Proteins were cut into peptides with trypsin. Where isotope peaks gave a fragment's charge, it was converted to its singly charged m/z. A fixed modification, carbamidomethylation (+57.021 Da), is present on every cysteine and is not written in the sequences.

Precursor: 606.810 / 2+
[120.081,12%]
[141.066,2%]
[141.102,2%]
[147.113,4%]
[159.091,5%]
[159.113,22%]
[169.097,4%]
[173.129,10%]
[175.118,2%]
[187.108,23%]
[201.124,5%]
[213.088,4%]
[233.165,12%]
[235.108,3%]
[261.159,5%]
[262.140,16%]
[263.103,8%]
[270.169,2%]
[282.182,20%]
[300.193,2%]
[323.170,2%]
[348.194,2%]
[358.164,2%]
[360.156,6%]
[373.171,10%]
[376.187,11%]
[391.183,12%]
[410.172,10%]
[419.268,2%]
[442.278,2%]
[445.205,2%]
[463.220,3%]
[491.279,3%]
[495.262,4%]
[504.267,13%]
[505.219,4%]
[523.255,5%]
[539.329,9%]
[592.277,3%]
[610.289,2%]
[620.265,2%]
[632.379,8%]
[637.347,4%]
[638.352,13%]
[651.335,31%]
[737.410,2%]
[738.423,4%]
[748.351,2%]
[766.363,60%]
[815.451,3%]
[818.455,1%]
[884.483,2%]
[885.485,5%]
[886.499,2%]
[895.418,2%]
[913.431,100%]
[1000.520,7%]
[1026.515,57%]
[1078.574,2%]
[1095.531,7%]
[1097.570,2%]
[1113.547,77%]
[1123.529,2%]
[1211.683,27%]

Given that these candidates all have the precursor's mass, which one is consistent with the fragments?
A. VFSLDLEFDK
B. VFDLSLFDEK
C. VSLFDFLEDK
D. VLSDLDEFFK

C, VSLFDFLEDK.

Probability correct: 0.99
Assignments:
| m/z | ion |
|---|---|
| 120.081 | imm F |
| 147.113 | y1 |
| 159.113 | a2 |
| 169.097 | b2-H2O |
| 173.129 | int. SL-CO |
| 187.108 | b2 |
| 201.124 | int. SL |
| 233.165 | int. LF-CO |
| 235.108 | int. FD-CO |
| 261.159 | int. LF |
| 262.140 | y2 |
| 263.103 | int. FD |
| 282.182 | b3-H2O |
| 300.193 | b3 |
| 348.194 | int. SLF |
| 358.164 | int. LED |
| 373.171 | y3-H2O |
| 376.187 | int. LFD |
| 391.183 | y3 |
| 410.172 | int. FDF |
| 463.220 | int. SLFD |
| 504.267 | y4 |
| 523.255 | int. LFDF |
| 651.335 | y5 |
| 748.351 | y6-H2O |
| 766.363 | y6 |
| 895.418 | y7-H2O |
| 913.431 | y7 |
| 1026.515 | y8 |
| 1095.531 | y9-H2O |
| 1113.547 | y9 |